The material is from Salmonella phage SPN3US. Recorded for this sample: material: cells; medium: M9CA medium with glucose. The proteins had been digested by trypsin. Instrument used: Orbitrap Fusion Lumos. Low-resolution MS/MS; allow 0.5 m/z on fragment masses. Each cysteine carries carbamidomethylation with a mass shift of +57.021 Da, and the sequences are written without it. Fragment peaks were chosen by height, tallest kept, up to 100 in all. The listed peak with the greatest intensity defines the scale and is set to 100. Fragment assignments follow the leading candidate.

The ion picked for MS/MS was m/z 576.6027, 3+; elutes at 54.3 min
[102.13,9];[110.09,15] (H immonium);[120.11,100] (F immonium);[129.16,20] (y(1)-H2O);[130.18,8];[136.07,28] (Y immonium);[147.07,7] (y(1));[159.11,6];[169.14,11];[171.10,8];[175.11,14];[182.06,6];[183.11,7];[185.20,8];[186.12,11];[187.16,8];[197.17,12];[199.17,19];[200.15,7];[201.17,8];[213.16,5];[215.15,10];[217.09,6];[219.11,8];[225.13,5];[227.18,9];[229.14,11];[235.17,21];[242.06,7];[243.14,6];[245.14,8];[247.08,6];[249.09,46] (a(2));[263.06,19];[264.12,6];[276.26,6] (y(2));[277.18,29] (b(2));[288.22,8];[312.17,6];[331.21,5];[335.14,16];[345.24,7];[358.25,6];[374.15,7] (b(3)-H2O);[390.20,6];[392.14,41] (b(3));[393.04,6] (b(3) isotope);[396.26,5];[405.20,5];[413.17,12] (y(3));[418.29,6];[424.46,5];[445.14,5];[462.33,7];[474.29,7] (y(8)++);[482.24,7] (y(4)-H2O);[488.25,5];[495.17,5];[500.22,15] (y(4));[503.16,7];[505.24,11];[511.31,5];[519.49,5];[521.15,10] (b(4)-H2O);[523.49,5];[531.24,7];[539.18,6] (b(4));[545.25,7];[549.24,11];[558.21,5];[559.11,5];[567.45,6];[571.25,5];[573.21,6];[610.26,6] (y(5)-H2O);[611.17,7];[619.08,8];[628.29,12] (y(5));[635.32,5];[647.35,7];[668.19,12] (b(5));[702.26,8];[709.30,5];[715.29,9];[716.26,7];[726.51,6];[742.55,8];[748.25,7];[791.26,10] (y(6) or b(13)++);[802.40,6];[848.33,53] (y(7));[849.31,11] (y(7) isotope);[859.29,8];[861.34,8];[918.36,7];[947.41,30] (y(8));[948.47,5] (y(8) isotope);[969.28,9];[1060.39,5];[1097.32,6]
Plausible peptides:
* FEDFEIVGYQSHEK (prob. 99%)
Molecular formula: C79H110N18O26 | Mass error: +1.4 ppm | Intensity explained: 46% | Species: Salmonella phage | Residues the ladder does not order: F1-E2, G8-Y9